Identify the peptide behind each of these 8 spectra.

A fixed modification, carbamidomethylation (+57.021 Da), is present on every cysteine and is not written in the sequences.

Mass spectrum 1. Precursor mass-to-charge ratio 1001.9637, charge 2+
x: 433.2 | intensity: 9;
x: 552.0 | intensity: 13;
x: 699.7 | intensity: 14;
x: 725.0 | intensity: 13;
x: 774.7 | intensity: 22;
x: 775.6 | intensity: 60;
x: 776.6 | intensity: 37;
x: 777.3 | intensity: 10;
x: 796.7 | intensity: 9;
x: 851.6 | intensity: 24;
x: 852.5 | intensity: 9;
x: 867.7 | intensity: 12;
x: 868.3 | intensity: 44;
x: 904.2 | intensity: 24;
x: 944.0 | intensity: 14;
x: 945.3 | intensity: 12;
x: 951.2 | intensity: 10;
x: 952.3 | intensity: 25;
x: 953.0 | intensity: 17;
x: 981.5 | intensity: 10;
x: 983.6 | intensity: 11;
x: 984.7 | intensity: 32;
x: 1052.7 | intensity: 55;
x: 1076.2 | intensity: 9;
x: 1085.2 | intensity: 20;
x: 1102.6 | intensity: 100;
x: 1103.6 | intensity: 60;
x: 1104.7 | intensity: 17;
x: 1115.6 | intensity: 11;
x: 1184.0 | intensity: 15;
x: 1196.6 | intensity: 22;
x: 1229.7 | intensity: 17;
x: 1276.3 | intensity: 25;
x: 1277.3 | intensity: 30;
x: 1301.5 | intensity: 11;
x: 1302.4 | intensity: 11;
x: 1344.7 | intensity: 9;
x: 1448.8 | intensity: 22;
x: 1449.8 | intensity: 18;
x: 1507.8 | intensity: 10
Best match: VPGIEYDNGLNNNYHQR (90%)
Monoisotopic mass: 2001.9293 Da
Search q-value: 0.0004
Source protein: Peptidase M11 gametolysin domain-containing protein (CHLRE_06g278165v5, A0A2K3DP12)
Organism: Chlamydomonas reinhardtii
Stretches of unproven order: V1-P2, G3-E5, G9-R17
Explained peaks: y9 (1115.6), y10 (1229.7), y11 (1344.7), y12 (1507.8), y15^2+ (904.2), y7 or b9 (945.3)

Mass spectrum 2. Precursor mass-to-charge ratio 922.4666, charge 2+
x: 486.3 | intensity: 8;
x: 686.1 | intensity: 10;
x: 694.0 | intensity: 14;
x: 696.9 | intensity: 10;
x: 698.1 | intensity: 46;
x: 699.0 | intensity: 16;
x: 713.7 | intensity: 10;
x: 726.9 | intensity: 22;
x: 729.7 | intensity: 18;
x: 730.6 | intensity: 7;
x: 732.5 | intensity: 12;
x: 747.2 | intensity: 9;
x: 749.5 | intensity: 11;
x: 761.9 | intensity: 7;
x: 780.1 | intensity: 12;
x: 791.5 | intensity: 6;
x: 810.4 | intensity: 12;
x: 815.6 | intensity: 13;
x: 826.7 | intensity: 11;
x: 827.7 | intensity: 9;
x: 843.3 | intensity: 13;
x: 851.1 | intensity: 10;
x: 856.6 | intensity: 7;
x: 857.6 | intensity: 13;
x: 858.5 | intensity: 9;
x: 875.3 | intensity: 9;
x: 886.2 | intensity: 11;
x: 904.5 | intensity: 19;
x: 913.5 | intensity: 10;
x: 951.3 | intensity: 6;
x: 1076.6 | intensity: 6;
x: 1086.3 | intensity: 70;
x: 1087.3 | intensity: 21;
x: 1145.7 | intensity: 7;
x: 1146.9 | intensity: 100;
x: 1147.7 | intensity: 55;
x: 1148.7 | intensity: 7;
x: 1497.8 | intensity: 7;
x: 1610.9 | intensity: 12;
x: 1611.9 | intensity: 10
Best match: TLQDFYRPYNQALSK (90%)
Monoisotopic mass: 1842.9264 Da
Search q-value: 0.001
Source protein: Sulfotransferase (CHLRE_09g387250v5, A8IZI4)
Organism: Chlamydomonas reinhardtii
Stretches of unproven order: T1-L2, Q3-D4, F5-Y6, R7-Q11, S14-K15
Explained peaks: y9 (1076.6), y11^2+ (694.0), y13^2+ (815.6), b11^2+ (713.7), b12 (1497.8), b12^2+ (749.5), b13 (1610.9), p-18^2+ (913.5), b13 M+1 (1611.9)

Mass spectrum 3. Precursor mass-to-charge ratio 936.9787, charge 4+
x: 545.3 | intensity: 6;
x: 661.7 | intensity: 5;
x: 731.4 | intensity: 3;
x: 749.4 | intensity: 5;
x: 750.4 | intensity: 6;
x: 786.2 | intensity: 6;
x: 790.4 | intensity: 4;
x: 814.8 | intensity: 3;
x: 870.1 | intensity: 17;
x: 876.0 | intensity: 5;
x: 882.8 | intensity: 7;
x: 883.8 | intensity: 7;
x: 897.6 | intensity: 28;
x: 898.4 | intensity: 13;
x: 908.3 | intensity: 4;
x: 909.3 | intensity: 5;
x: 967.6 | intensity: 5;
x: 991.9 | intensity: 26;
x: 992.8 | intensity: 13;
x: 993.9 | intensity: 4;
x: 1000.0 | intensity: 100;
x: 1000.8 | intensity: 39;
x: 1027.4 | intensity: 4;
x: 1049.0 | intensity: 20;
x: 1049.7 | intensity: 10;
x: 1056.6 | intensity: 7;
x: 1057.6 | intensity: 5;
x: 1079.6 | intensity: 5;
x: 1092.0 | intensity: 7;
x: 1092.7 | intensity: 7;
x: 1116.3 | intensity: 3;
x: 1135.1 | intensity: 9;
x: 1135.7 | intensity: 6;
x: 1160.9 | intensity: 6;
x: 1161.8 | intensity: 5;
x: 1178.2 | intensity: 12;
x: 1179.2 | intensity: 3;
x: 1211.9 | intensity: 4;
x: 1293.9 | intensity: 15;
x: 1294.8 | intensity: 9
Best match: TLEEEFPPLPGSKPVAAPATAAPATAAVDAGGDTGGVRR (90%)
Monoisotopic mass: 3743.9119 Da
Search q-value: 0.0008
Source protein: Btz domain-containing protein (CHLRE_10g456700v5, A0A2K3DBK7)
Organism: Chlamydomonas reinhardtii
Stretches of unproven order: T1-E3, P7-L9, P10-K13, P14-A17, P18-A27, V28-R39
Explained peaks: y22^2+ (991.9), y26^2+ (1160.9), y30^3+ (897.6), y34^3+ (1049.0), y36^3+ (1135.1), b6 (749.4), b9 (1056.6), b27^2+ (1293.9), b6-18 (731.4), b9 M+1 (1057.6)

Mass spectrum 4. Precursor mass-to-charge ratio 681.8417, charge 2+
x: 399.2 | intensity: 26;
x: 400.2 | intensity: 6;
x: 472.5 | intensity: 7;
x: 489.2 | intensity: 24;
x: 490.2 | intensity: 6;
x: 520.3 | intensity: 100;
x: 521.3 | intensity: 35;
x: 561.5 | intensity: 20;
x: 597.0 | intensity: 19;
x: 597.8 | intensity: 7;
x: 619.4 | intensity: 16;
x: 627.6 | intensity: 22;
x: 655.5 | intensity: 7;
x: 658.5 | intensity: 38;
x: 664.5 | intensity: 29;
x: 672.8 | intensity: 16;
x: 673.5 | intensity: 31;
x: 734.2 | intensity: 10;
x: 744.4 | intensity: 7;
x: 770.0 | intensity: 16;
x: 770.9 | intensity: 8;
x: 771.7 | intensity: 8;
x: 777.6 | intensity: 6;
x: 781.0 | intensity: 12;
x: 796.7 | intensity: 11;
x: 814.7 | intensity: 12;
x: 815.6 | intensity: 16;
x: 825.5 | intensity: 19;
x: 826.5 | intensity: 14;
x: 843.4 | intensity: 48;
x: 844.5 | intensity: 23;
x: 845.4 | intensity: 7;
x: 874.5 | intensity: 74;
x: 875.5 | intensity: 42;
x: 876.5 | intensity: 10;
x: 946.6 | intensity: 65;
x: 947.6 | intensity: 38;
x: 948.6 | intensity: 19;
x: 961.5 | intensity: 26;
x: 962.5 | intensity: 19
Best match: GLACSPGTVPTFR (99%)
Monoisotopic mass: 1361.6762 Da
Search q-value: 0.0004
Source protein: Selenocysteine-specific elongation factor (CHLRE_06g259200v5, A0A2K3DMJ3)
Organism: Chlamydomonas reinhardtii
Stretches of unproven order: G1-L2, G7-T8, P10-R13
Explained peaks: y4 (520.3), y5 (619.4), y7 (777.6), y8 (874.5), y9 (961.5), y10^2+ (561.5), y11^2+ (597.0), b5 (489.2), b8 (744.4), b9 (843.4), y9-18^2+ (472.5), b9-18 (825.5), p-18^2+ (672.8), b5 M+1 (490.2), y4 M+1 (521.3), b9 M+1 (844.5), y8 M+1 (875.5), y9 M+1 (962.5)

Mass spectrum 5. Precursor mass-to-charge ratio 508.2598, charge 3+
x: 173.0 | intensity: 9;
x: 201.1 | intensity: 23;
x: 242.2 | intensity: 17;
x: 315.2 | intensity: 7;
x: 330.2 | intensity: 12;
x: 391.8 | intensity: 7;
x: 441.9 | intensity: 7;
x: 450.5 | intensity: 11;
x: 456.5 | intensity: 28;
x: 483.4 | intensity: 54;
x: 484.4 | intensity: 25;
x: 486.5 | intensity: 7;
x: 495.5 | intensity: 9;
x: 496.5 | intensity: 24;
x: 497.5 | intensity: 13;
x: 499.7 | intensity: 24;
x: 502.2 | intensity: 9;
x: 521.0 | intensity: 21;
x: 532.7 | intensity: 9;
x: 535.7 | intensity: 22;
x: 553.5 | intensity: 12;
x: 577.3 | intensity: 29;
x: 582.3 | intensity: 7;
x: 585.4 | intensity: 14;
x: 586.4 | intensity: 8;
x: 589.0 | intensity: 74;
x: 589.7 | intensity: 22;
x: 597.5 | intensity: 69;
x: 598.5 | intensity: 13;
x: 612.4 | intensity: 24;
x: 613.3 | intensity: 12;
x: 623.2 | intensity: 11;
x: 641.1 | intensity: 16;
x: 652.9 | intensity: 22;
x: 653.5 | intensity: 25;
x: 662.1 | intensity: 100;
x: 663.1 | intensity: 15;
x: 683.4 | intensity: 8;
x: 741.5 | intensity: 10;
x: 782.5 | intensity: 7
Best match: AEEPKQVEEPAPAK (99%)
Monoisotopic mass: 1521.7675 Da
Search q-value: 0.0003
Source protein: Uncharacterized protein (CHLRE_02g081250v5, A0A2K3E0L8)
Organism: Chlamydomonas reinhardtii
Stretches of unproven order: A1-E2, P4-Q6, P10-A11, A13-K14
Explained peaks: y3 (315.2), y5 (483.4), y5^2+ (242.2), y6 (612.4), y7 (741.5), y11^2+ (597.5), y12^2+ (662.1), y12^3+ (441.9), b2 (201.1), b3 (330.2), b6 (683.4), b7 (782.5), b7^2+ (391.8), b8^2+ (456.5), b9^2+ (521.0), b12^2+ (653.5), a2 (173.0), y6 M+1 (613.3)

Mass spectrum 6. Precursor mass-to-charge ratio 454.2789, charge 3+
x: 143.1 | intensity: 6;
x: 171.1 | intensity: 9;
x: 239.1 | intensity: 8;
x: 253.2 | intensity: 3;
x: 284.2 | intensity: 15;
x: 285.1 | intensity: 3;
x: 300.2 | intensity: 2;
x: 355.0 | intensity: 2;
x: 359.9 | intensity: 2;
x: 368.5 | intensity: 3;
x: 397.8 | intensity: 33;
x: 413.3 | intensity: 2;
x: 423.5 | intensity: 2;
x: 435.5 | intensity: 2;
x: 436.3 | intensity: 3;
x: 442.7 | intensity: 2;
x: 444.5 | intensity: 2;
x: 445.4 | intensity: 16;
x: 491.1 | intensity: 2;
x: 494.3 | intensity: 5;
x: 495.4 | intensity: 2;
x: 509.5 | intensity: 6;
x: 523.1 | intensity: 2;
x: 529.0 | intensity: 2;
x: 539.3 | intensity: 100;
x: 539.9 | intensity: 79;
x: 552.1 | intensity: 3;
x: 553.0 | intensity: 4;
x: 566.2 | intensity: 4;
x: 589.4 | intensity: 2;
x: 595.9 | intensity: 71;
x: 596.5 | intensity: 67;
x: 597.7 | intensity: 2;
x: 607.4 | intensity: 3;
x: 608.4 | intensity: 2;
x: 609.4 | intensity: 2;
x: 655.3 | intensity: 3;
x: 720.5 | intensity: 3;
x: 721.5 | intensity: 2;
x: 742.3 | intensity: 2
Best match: GLLPSIGAVGLHVK (90%)
Monoisotopic mass: 1359.8238 Da
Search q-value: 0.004
Source protein: Pherophorin domain-containing protein (CHLRE_06g263700v5, A0A2K3DMU5)
Organism: Chlamydomonas reinhardtii
Stretches of unproven order: G1-L2, P4-K14
Explained peaks: y11^2+ (539.3), y12^2+ (595.9), y12^3+ (397.8), b2 (171.1), b3 (284.2), a2 (143.1)

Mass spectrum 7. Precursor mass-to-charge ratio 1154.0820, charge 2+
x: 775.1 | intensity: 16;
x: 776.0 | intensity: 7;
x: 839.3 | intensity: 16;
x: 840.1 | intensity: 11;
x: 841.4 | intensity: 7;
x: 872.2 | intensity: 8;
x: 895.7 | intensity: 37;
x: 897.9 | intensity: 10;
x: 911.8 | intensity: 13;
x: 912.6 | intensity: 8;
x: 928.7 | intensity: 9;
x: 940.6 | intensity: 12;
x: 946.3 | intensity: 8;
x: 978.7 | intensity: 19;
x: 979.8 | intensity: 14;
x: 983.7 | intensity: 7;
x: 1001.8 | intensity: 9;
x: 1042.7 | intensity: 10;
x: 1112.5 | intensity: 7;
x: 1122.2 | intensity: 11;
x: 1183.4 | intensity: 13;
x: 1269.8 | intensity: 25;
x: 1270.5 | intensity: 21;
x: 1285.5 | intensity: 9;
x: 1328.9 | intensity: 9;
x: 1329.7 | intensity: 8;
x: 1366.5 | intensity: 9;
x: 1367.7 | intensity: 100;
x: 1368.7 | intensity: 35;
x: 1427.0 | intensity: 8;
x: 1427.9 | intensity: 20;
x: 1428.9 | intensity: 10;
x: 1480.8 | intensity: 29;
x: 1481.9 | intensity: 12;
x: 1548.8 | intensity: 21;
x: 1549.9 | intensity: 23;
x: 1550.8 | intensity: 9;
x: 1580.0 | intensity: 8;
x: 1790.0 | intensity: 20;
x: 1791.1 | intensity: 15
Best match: MTEGVPLVIPEVNPEAM(+15.99)SHIK (90%)
Monoisotopic mass: 2306.1650 Da
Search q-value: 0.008
Source protein: aspartate-semialdehyde dehydrogenase (CHLRE_09g389689v5, A8J173)
Organism: Chlamydomonas reinhardtii
Stretches of unproven order: M1-V5, P6-L7, P10-V12, P14-K21
Explained peaks: y8 (928.7), y9 (1042.7), y12 (1367.7), y13 (1480.8), y14 (1580.0), y16 (1790.0), y16^2+ (895.7), b9 (940.6), y12 M+1 (1368.7), y13 M+1 (1481.9), y16 M+1 (1791.1)

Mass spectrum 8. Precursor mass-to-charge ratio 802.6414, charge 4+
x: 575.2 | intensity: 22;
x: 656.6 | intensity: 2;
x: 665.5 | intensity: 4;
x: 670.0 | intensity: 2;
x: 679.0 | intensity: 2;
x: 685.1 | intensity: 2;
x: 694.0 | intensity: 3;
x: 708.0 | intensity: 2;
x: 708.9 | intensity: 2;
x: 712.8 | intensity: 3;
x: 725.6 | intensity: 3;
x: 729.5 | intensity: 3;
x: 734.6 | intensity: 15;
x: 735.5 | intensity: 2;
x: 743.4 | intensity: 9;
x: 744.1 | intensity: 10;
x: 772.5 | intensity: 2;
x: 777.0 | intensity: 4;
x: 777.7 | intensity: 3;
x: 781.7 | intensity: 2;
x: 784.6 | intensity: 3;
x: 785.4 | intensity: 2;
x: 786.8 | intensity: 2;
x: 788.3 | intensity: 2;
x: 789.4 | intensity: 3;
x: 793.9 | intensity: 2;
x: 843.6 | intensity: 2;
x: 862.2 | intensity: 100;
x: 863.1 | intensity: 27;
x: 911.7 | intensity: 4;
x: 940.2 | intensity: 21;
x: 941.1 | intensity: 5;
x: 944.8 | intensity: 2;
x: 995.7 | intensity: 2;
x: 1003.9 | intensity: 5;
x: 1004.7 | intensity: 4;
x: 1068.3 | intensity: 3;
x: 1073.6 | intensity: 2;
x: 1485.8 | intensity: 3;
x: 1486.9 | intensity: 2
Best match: AKAEATAEATEQQGVPGSGAAAAEQQKPNPSGR (90%)
Monoisotopic mass: 3206.5552 Da
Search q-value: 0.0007
Source protein: HECT-type E3 ubiquitin transferase (CHLRE_07g312900v5, A0A2K3DIG8)
Organism: Chlamydomonas reinhardtii
Stretches of unproven order: A1-E8, A9-E11, P16-R33
Explained peaks: y18^2+ (862.2), y18^3+ (575.2), y19^2+ (911.7), y20^2+ (940.2), y22^2+ (1068.3), b8 (772.5), b11 (1073.6), b13^2+ (665.5), b14^2+ (694.0), b15 (1485.8), b15^2+ (743.4), b15-18^2+ (734.6), b15 M+1 (1486.9)

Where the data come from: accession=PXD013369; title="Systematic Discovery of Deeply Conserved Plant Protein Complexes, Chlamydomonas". The sample material stems from Chlamydomonas reinhardtii. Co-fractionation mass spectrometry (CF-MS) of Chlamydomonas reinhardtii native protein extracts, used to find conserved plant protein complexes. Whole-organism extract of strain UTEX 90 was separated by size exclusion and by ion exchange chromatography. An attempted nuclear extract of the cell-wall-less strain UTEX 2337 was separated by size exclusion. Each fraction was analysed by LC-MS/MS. Conditions of this sample: run type: fraction series; strain: UTEX 2337 (cell wall-less); material: whole cells; extract: nuclear extract (CelLytic PN kit); method: size exclusion fractionation (BioSep-SEC-s4000), Orbitrap Fusion; fraction: 34. Peptides were produced with trypsin as the protease. Fragments were measured at unit resolution, so match them within 0.5 m/z.